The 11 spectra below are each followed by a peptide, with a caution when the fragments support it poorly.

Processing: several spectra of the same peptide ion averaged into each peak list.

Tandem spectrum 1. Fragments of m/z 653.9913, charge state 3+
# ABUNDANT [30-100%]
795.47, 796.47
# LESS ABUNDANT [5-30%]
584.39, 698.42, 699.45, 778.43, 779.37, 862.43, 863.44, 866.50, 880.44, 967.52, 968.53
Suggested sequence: M[Oxidation]FQQEVTITAPN[Deamidated]GLHTR, probable
Peak identities: y7 at 795.47, y7 13C at 796.47, y9 at 967.52, y6 at 698.42, b6 at 779.37, y8 at 866.50, b7 at 880.44, y9 13C at 968.53, b7-18 at 862.43, y6 13C at 699.45, y7-17 at 778.43

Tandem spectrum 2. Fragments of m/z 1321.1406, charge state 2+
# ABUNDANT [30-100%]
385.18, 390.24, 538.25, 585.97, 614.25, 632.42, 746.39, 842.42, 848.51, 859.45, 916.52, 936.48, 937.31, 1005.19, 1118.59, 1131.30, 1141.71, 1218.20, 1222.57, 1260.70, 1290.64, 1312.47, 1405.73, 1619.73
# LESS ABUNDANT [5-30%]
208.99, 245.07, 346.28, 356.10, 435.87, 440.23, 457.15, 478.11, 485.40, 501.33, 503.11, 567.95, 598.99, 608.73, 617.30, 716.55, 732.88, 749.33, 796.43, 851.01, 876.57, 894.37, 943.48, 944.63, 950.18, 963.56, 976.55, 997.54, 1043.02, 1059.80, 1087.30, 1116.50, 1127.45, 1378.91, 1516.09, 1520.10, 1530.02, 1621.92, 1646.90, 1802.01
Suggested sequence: QFSGTQPLYTLDGDGTLTNNQSGVK, probable
Peak identities: y14 at 1405.73, b8-17 at 842.42, y11 at 1118.59, y7 or b7 at 746.39, b8 at 859.45, y16 at 1619.73, prec-18^2 at 1312.47, y4 at 390.24, y13 at 1290.64, y6 at 632.42, b3-17 at 346.28, b5-18 at 503.11, y9-17 at 943.48, y12^2 at 617.30, y5-17 at 501.33

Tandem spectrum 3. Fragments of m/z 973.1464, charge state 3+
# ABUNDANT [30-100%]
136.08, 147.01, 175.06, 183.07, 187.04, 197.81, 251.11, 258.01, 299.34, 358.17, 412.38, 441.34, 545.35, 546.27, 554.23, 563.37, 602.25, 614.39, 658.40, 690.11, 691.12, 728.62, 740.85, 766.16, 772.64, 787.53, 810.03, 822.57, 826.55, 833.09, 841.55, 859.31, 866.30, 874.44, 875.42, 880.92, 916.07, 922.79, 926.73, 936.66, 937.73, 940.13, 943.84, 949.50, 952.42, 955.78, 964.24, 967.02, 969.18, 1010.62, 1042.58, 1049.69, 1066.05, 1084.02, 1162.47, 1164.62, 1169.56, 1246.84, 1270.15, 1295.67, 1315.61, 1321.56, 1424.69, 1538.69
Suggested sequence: LVEEGAQ[Deamidated]VSAGQPILEMDLDYLNANAR, favoured
Peak identities: y8 at 936.66, y10 at 1164.62, y8 13C at 937.73, y17^2 at 967.02, y5 at 545.35, y15^2 at 874.44, y1 at 175.06, y9 at 1049.69, y11 at 1295.67, b14^2 at 691.12, Imm-Y at 136.08, y12 at 1424.69, y6 at 658.40, b11 at 1042.58

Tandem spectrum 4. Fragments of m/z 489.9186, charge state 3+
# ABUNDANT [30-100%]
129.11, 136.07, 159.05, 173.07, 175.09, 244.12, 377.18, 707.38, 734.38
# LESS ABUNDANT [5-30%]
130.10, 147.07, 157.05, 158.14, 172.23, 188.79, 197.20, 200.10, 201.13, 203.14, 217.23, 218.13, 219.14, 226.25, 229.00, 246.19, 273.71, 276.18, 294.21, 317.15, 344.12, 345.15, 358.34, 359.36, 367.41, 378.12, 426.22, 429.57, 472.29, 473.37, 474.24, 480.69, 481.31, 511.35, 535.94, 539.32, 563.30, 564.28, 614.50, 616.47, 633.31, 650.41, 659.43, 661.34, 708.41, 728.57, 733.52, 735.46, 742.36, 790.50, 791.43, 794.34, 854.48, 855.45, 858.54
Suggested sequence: KKPMEFGSWTTR, secure
Peak identities: y3 at 377.18, b2^2 at 129.11, y6 at 707.38, Imm-W at 159.05, y1 at 175.09, y4 at 563.30, y5 at 650.41, y6 13C at 708.41, y3 13C at 378.12, y5-17 at 633.31, y2 at 276.18, y7 at 854.48

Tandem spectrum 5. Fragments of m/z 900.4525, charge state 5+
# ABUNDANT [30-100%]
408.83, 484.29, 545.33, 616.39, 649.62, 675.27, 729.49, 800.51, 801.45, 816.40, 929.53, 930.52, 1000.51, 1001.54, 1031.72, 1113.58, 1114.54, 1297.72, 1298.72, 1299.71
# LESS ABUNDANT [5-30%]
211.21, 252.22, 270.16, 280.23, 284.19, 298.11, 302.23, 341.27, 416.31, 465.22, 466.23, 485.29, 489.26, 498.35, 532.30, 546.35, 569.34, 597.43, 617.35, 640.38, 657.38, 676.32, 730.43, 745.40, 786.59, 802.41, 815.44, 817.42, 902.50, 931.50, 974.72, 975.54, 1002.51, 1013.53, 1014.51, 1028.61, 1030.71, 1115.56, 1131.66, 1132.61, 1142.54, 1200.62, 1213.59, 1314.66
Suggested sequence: IAPASM[Oxidation]EVNALPSIADIPLYDADVQQEEGFPATVEALAEQIR, probable
Peak identities: y12 or b13 at 1297.72, y8 at 929.53, y5 at 616.39, b10 at 1000.51, b11 at 1113.58, y8 13C at 930.52, y6 at 729.49, y7 at 800.51, y4 at 545.33, b11 13C at 1114.54, b10 13C at 1001.54, y12^2 or b13^2 at 649.62, y5 13C at 617.35, y6 13C at 730.43, y9 at 1028.61, b6-18 at 569.34, y8^2 or b9^2 at 465.22, y3 at 416.31, y2-18 at 270.16, b8 at 815.44, y4 13C at 546.35, y11 at 1200.62

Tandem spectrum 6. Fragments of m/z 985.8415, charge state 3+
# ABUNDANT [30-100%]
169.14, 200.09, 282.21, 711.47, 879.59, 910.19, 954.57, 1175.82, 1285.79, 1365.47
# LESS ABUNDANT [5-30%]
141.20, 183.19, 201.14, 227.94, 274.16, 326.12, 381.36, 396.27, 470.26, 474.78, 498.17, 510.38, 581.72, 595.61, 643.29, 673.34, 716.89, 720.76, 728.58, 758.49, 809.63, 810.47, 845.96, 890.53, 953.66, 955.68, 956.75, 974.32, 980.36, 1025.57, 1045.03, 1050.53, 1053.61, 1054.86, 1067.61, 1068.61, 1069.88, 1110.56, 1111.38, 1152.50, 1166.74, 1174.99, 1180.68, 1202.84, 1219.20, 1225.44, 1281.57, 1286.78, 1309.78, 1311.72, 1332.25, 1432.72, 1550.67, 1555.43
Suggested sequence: NLPAIVELGTATGFDFELIDQAGLGHEK, probable
Peak identities: a2 at 200.09, y9 at 954.57, y26^3 at 910.19, y7 at 711.47, y20^2 at 1053.61, y22^2 at 1174.99, y11 or b12 at 1180.68, b9-17 at 890.53, y10 at 1067.61, y4 at 470.26, b4 at 396.27, y10-17 or b20-18^2 at 1050.53, y12 at 1309.78

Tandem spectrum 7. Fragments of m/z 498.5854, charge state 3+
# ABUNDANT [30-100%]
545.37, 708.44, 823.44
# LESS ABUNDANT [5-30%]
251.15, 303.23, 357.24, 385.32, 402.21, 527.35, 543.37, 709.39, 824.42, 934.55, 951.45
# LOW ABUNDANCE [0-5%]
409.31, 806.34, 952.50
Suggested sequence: INAMLQDYELQR, probable
Peak identities: y4 at 545.37, y6 at 823.44, y5 at 708.44, y6 13C at 824.42, y2 at 303.23, b5 at 543.37, y5 13C at 709.39, y4-18 at 527.35, a4 at 402.21, y7-17 at 934.55, y7 at 951.45, y7 13C at 952.50, y6-17 at 806.34

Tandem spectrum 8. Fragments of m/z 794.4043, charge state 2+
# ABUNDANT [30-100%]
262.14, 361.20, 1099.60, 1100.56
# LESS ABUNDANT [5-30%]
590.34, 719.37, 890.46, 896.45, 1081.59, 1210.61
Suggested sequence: FNVQPLGIEVN[Deamidated]GN[Deamidated]GK, probable
Peak identities: b2 at 262.14, y11 at 1099.60, y11 13C at 1100.56, b3 at 361.20, y6 at 590.34, y7 at 719.37, y12-17 at 1210.61, y11-18 at 1081.59

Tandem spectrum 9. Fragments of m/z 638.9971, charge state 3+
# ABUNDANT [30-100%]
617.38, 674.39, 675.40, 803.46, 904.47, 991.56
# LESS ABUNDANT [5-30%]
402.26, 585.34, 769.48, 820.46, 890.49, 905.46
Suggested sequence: NDIEILAELTEGGSAVQR, probable
Peak identities: y7 at 674.39, y8 at 803.46, y9 at 904.47, y7 13C at 675.40, y6 at 617.38, b5 at 585.34, y9 13C at 905.46, y3 at 402.26, b7 at 769.48

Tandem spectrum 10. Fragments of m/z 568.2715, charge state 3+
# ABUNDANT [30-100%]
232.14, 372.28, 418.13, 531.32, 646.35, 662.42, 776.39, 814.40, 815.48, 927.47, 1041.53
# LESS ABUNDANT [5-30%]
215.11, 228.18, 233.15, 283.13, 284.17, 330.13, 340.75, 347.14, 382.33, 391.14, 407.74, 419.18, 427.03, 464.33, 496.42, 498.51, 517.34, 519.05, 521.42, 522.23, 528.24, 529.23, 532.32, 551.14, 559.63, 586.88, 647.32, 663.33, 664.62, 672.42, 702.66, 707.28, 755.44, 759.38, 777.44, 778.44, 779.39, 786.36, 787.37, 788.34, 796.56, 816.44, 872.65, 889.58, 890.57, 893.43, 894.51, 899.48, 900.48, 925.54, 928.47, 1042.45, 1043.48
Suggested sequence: C[Carbamidomethyl]RAEEPALNMLADGR, secure
Peak identities: b7 at 814.40, y4 at 418.13, y5 at 531.32, y7 at 776.39, b5 at 646.35, y2 at 232.14, b7 13C at 815.48, b6^2 at 372.28, y6 at 662.42, b9 at 1041.53, b8 at 927.47, b9 13C at 1042.45, y7 13C at 777.44, y2-17 at 215.11, b5 13C at 647.32, y5 13C at 532.32, b9^2 at 521.42, y8 at 889.58, b8^2 at 464.33, y4 13C at 419.18, b8 13C at 928.47, b10^2 at 586.88, y3 at 347.14, b7^2 at 407.74, y3-17 at 330.13, y6 13C at 663.33, y8 13C at 890.57, b4 at 517.34

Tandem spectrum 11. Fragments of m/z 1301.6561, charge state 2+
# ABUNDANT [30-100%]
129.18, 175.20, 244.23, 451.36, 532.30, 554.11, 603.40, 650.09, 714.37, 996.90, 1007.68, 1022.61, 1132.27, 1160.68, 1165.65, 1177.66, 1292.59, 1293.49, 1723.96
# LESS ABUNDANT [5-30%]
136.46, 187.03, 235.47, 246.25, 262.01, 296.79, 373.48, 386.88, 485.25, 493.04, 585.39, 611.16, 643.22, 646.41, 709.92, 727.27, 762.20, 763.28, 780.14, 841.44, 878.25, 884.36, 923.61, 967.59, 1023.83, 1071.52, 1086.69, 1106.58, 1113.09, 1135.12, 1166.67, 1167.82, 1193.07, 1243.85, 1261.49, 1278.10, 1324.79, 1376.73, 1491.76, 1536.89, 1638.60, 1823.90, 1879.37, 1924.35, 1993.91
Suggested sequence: NSNFFGLVDGLNFAVQYLGKNER, probable
Peak identities: prec-18^2 at 1292.59, y8 at 1007.68, y15 at 1723.96, y5 at 603.40, y10 at 1177.66, y1 at 175.20, y10-17 at 1160.68, y18^2 at 996.90, y20-18^2 at 1135.12, b7-17 at 763.28, y9 at 1106.58, y5-18 at 585.39, y11 at 1324.79

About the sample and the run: Species of origin: Escherichia coli. Which fragmentation method? HCD. Low-resolution MS/MS; allow 0.5 m/z on fragment masses.